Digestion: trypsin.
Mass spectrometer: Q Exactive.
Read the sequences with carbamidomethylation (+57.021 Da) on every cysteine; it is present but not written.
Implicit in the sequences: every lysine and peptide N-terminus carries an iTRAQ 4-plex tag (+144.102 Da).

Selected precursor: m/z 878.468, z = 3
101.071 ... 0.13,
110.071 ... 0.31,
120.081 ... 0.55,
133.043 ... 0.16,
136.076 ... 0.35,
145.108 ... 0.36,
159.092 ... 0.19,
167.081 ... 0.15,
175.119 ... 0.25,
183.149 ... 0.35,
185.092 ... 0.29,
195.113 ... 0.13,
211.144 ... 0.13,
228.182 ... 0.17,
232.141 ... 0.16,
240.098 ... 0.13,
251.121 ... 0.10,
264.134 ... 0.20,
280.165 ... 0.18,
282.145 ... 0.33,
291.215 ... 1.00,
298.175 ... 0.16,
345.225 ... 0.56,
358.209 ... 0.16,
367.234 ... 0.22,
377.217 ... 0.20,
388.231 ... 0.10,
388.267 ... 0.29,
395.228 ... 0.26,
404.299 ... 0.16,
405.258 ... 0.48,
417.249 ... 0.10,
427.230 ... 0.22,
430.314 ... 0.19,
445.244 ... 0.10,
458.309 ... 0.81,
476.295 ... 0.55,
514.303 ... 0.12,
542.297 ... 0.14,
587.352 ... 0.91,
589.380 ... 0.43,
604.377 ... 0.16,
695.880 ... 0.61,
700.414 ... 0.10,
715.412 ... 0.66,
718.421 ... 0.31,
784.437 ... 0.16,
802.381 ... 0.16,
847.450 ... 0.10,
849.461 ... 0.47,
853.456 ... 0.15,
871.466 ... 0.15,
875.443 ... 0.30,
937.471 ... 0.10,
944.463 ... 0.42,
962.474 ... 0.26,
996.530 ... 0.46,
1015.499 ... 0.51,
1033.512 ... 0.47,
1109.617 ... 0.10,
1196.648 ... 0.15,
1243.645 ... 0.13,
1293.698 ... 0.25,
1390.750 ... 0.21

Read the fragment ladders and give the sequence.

Precursor record: m/z 878.468 | charge 3+ | neutral mass 2632.382 Da.

y ladder, starting at 19.018 for water plus a proton, read from the C-terminus:
y1 291.215: +272.197 = K(+144.10)
y2 405.258: +114.043 = N
y3 476.295: +71.037 = A
y4 589.380: +113.085 = L/I
y5 718.421: +129.041 = E
y6 849.461: +131.040 = M
y7 996.530: +147.069 = F
y8 1109.617: +113.087 = L/I
y9 1196.648: +87.031 = S
y10 1293.698: +97.050 = P
y11 1390.750: +97.052 = P
From the last y ion to the intact peptide (MH+): 1242.64 = a gap of unknown composition

In the b series, reading runs from the N-terminus and begins at a proton (1.007):
b1 232.141: +231.134 = S with the terminal +144.10
b2 345.225: +113.084 = L/I
b3 458.309: +113.084 = L/I
b4 587.352: +129.043 = E
b5 715.412: +128.060 = Q
b6 875.443: +160.031 = C(+57.02)
b7 962.474: +87.031 = S
b8 1033.512: +71.038 = A
b10 1243.645: +210.133 = a gap, perhaps L/I + P

Partial sequence: SLLEQCSA<210.133>PPSLFMELANK. Read L as L or I.

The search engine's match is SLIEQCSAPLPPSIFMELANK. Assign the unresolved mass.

PL accounts for the 210.133 gap (calc. 210.137).
Its calculated mass is 2632.385 Da, and the precursor gives 2632.382.

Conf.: confident
Marked peaks: 291.215 is y1; 587.352 is b4; 458.309 is b3; 715.412 is b5; 695.880 is y11²⁺; 345.225 is b2; 476.295 is y3; 120.081 is immonium F; 1015.499 is b8-H2O; 405.258 is y2; 1033.512 is b8; 849.461 is y6; 996.530 is y7; 589.380 is y4; 944.463 is b7-H2O; 145.108 is cleaved tag; 183.149 is int(PL-CO); 282.145 is int(PPS); 718.421 is y5; 875.443 is b6; 185.092 is int(PS); 395.228 is int(LPPS); 962.474 is b7; 1293.698 is y10; 1390.750 is y11; 264.134 is int(PPS-H2O); 430.314 is a3; 280.165 is int(PSI-H2O); 298.175 is int(PSI); 133.043 is immonium C(cam); 232.141 is b1; 871.466 is y15-NH3²⁺; 167.081 is int(PS-H2O); 1196.648 is y9; 542.297 is int(PPSIF); 1243.645 is b10; 195.113 is int(PP); 101.071 is immonium Q; 211.144 is int(PL); 1109.617 is y8; 847.450 is a6; 445.244 is int(PSIF); 700.414 is y5-H2O; 388.231 is y2-NH3